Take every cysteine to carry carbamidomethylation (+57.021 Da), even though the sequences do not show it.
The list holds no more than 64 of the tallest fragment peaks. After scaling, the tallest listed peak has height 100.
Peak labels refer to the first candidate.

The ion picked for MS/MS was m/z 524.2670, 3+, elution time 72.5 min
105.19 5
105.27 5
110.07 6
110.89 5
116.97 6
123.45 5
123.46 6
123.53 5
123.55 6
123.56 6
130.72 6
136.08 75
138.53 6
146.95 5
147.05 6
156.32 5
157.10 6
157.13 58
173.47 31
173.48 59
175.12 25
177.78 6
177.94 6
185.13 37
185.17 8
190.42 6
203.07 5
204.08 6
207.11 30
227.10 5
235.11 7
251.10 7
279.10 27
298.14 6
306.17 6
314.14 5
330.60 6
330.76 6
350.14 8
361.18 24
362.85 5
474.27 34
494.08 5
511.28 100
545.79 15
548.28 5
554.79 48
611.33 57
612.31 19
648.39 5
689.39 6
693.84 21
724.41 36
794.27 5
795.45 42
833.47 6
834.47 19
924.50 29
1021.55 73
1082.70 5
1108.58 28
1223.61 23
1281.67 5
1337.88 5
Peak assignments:
ion	m/z
y1 +R	175.12
y3 +GE	361.18
y4 +L	474.27
y5 +H	611.33
y5++	306.17
y6 +L	724.41
y7 +A	795.45
y8 +E	924.50
y9 +P	1021.55
y9++	511.28
y10 +S	1108.58
y10++	554.79
y11 +D	1223.61
y11++	612.31
y12++ +Y	693.84
b2 +IA	185.13
y10-H2O++	545.79
a2	157.13
internal DS	203.07
internal AY-CO	207.11
internal PE	227.10
internal AY	235.11
internal YD-CO	251.10
internal YD	279.10
internal PEA	298.14
internal SPE	314.14
internal AYD	350.14
internal PEALH	548.28
imm. H	110.07
imm. Y	136.08
Leading candidate: IAYDSPEALHLGER
Confidence in the match: near certain, 99%
Modifications: none
Calculated monoisotopic mass: 1569.7787 Da
Precursor error: +0.3 ppm
Bond coverage: 11 of 13
From protein: Vitamin B12-dependent ribonucleotide reductase (DVU_3379, Q725P5)
Taxon: Nitratidesulfovibrio vulgaris
Neutral mass: 1569.779 Da

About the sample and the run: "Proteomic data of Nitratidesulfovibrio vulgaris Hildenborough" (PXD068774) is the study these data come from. Origin (species): Nitratidesulfovibrio vulgaris str. Hildenborough. The study examines how the sulfonamide antibiotic sulfamethoxazole (SMX) affects the physiology and proteome of the sulfate-reducing bacterium Nitratidesulfovibrio vulgaris Hildenborough, which transforms SMX anaerobically. Triplicate cultures grown on hydrogen plus acetate with sulfate, with or without 100 µM SMX, and SMX cultures grown with lactate and sulfate were harvested in stationary phase for label-free shotgun proteomics. Recorded for this sample: strain: Hildenborough DSM 644; material: whole cell pellet; treatment: no sulfamethoxazole; dose: 0 µM; medium: hydrogen, acetate, sulfate; time: day 31, late stationary phase; extract: tryptic digest of crude extract. Proteolysis was carried out with trypsin. Precursors were fragmented using HCD; instrument: Orbitrap Fusion.